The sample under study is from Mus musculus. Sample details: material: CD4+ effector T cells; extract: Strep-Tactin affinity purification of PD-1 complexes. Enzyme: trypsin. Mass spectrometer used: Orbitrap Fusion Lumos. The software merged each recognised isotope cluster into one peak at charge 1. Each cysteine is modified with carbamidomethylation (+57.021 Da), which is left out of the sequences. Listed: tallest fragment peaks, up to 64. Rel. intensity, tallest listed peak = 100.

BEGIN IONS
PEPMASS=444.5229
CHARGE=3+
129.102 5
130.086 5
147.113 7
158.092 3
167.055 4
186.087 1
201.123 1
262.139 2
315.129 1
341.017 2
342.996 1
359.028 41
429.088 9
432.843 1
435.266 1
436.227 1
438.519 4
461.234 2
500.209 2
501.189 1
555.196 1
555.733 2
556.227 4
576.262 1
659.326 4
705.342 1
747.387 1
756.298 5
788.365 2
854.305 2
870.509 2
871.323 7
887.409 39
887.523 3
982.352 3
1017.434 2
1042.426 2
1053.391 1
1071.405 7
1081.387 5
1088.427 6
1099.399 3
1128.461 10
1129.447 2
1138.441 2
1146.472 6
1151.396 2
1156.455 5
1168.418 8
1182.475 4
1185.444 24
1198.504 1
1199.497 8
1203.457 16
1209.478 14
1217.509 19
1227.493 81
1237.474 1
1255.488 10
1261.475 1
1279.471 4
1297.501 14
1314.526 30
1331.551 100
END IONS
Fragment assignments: no assignments
Match: unknown
Precursor neutral mass: 1330.547 Da